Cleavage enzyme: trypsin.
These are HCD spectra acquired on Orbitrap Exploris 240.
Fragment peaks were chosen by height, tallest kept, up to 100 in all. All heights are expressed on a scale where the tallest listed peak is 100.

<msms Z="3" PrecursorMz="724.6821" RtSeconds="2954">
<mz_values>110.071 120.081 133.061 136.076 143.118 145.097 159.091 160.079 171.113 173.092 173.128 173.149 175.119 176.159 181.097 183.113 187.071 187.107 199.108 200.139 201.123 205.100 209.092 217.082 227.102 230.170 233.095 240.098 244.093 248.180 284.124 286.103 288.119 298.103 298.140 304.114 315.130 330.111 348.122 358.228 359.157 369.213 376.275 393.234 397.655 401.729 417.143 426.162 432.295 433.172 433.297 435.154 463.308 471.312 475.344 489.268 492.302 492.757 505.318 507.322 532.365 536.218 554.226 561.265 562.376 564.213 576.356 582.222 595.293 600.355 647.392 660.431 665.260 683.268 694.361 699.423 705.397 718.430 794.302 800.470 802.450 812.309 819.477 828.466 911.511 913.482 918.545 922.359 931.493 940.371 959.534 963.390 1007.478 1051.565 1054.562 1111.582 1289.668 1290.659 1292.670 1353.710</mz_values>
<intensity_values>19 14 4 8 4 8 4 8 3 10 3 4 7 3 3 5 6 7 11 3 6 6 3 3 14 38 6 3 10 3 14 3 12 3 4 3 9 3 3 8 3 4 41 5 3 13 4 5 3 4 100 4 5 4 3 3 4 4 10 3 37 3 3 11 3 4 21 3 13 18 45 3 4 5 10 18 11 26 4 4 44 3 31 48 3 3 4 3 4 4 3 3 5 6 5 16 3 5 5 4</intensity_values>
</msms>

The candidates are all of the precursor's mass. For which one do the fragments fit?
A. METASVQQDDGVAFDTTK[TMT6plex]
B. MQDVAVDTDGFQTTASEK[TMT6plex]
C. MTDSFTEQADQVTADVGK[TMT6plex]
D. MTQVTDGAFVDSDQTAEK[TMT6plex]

Answer: C
b and y ions that find a matching peak: 3 for A, 2 for B, 14 for C and 5 for D.

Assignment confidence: 99%
Fragment assignments: 376.275 -> y1, 433.297 -> y2, 532.365 -> y3, 647.392 -> y4, 718.430 -> y5, 819.477 -> y6, 918.545 -> y7, 233.095 -> b2, 348.122 -> b3, 435.154 -> b4, 582.222 -> b5, 683.268 -> b6, 812.309 -> b7, 940.371 -> b8, 802.450 -> y6-NH3, 401.729 -> y6-NH3++, 330.111 -> b3-H2O, 417.143 -> b4-H2O, 564.213 -> b5-H2O, 665.260 -> b6-H2O, 794.302 -> b7-H2O, 922.359 -> b8-H2O, 205.100 -> a2, 554.226 -> a5, 145.097 -> TA-CO internal, 173.092 -> TA internal, 173.128 -> VT-CO internal, 183.113 -> VT-H2O internal, 187.071 -> AD internal, 201.123 -> VT internal, 217.082 -> TD internal, 244.093 -> DQ internal, 286.103 -> TDS-H2O internal, 288.119 -> TAD internal, 304.114 -> TDS internal, 315.130 -> QAD internal, 359.157 -> TEQ internal, 120.081 -> imm. F, 230.170 -> intact tag